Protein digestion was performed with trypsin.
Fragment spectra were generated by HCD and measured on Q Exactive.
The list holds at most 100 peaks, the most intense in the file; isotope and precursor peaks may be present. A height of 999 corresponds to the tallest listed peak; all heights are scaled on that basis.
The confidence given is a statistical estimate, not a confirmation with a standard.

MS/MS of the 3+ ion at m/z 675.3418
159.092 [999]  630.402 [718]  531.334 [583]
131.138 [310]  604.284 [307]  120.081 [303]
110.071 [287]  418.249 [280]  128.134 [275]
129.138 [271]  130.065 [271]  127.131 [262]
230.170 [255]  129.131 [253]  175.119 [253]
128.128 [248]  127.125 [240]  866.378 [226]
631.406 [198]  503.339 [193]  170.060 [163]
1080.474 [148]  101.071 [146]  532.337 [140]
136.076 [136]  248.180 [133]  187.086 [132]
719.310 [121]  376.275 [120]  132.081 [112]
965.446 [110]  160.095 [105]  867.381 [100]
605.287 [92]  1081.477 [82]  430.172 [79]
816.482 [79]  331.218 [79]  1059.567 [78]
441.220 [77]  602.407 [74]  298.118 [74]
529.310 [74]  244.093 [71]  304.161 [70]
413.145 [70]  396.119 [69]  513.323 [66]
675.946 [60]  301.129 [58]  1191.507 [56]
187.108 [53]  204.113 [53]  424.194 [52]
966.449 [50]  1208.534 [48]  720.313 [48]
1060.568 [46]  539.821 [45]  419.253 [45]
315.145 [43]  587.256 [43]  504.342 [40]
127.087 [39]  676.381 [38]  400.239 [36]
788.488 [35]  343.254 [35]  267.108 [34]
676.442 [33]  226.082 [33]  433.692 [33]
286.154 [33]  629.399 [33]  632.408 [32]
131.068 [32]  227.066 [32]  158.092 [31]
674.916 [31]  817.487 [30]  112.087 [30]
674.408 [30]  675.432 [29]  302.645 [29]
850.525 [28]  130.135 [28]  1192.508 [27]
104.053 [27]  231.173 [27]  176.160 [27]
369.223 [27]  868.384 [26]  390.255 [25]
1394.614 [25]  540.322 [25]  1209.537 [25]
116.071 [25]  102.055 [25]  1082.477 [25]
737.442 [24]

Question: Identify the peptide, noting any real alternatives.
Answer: [+229.1629]-TSIVWQDVFDYHER
Certainty: very strong

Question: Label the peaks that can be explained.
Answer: 101.071 (Imm-Q), 102.055 (Imm-E), 110.071 (Imm-H), 112.087 (Imm-R-NH3), 120.081 (Imm-F), 127.125 (tag reporter), 127.131 (tag reporter), 128.128 (tag reporter), 128.134 (tag reporter), 129.131 (tag reporter), 129.138 (tag reporter), 130.135 (tag reporter), 131.138 (tag reporter), 136.076 (Imm-Y), 158.092 (y1-NH3), 159.092 (Imm-W), 160.095 (Imm-W M+1), 175.119 (y1), 230.170 (whole tag), 231.173 (whole tag M+1), 244.093 (int(QD)), 267.108 (int(HE)), 286.154 (y2-H2O), 301.129 (int(YH)), 302.645 (y4++), 304.161 (y2), 315.145 (int(WQ)), 331.218 (b1), 390.255 (a2), 400.239 (b2-H2O), 418.249 (b2), 419.253 (b2 M+1), 424.194 (y3-NH3), 430.172 (int(WQD)), 433.692 (y6++), 441.220 (y3), 503.339 (a3), 504.342 (a3 M+1), 513.323 (b3-H2O), 531.334 (b3), 532.337 (b3 M+1), 587.256 (y4-NH3), 602.407 (a4), 604.284 (y4), 605.287 (y4 M+1), 630.402 (b4), 631.406 (b4 M+1), 632.408 (b4 M+2), 719.310 (y5), 720.313 (y5 M+1), 788.488 (a5), 816.482 (b5), 817.487 (b5 M+1), 866.378 (y6), 867.381 (y6 M+1), 868.384 (y6 M+2), 965.446 (y7), 966.449 (y7 M+1), 1059.567 (b7), 1060.568 (b7 M+1), 1080.474 (y8), 1081.477 (y8 M+1), 1082.477 (y8 M+2), 1191.507 (y9-NH3), 1192.508 (y9-NH3 M+1), 1208.534 (y9), 1209.537 (y9 M+1), 1394.614 (y10)

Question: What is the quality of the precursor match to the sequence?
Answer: Theoretical m/z = 675.3407, thus error = +1.6 ppm.

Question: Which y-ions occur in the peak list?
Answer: y1, y2, y3, y4, y5, y6, y7, y8, y9 and y10.

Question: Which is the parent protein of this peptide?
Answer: Beta-hexosaminidase (HEXA, A0A669E6Y1), residues 387 to 400.